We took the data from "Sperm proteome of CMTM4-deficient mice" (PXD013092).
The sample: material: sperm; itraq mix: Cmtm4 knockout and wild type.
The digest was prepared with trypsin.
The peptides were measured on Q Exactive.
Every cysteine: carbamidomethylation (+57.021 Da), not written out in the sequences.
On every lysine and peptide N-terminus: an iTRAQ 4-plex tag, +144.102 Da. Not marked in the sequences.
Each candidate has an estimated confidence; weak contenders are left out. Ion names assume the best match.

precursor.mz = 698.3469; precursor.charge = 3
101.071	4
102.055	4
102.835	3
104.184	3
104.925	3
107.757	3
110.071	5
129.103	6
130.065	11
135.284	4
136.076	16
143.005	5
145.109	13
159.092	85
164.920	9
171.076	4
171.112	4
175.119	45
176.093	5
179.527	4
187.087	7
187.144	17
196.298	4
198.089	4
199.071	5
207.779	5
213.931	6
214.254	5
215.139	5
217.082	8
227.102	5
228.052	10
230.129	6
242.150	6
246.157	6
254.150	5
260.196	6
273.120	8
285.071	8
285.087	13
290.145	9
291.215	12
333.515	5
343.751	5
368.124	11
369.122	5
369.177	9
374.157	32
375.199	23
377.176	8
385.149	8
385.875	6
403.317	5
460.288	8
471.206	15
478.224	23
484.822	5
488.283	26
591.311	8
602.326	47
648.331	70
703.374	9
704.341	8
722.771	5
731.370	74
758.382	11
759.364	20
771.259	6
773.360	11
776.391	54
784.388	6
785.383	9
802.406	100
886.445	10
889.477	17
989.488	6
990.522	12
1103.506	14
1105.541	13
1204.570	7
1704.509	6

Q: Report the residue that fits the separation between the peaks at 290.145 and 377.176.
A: The observed gap, 87.031, agrees with the residue mass of serine (S), 87.032.

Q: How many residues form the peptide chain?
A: A total of 17 residues.

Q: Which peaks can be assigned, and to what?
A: 175.119 y1 | 290.145 y2 | 377.176 y3 | 478.224 y4 | 591.311 y5 | 648.331 y6 | 776.391 y7 | 889.477 y8 | 990.522 y9 | 1105.541 y10 | 246.157 b1 | 375.199 b2 | 488.283 b3 | 602.326 b4 | 731.370 b5 | 802.406 b6 | 1103.506 b8 | 1204.570 b9 | 273.120 y2-17 | 758.382 y7-18 | 759.364 y7-17 | 784.388 b6-18 | 785.383 b6-17 | 460.288 a3 | 703.374 a5 | 171.112 int(GL) | 187.144 int(TL-28) | 199.071 int(DT-18) | 215.139 int(TL) | 217.082 int(DT) | 242.150 int(LQ) | 101.071 imm Q | 102.055 imm E | 159.092 imm W | 145.109 cleaved tag

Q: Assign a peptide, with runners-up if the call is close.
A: TELNEAWDTLQGLTSDR (near certain)